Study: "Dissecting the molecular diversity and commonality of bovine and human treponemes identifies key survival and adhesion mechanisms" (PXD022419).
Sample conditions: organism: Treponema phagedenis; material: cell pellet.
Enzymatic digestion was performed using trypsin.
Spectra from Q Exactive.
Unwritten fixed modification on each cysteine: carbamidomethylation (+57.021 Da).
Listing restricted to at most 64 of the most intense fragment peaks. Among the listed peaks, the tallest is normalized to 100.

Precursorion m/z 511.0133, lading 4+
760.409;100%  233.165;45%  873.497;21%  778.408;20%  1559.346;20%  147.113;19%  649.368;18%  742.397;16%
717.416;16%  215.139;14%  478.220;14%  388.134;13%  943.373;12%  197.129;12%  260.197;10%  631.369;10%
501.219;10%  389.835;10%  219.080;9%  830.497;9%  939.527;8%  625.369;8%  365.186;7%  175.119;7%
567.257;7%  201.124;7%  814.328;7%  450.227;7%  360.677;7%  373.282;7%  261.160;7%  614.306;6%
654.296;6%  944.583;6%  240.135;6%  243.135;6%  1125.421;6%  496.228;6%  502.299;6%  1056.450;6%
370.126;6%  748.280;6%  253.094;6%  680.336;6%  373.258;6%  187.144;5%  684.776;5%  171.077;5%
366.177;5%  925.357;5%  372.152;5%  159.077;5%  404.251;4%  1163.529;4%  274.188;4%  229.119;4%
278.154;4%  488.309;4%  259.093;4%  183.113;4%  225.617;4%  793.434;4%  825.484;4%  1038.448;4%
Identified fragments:
mz,ion
147.113,y1
260.197,y2
939.527,y8
625.369,y5
201.124,a2
373.282,y3
187.144,y3++
229.119,b2
488.309,y4
825.484,y7
Candidate: IDMEKDEQLNSLHDIIK - probable
Formula: C87H145N23O31S
Calculated mass: 2040.0198 Da
Intensity explained: 12%
Backbone bonds with an ion: 8 of 16
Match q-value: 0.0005
Residues the ladder does not order: I1-D2, M3-L9, S11-L12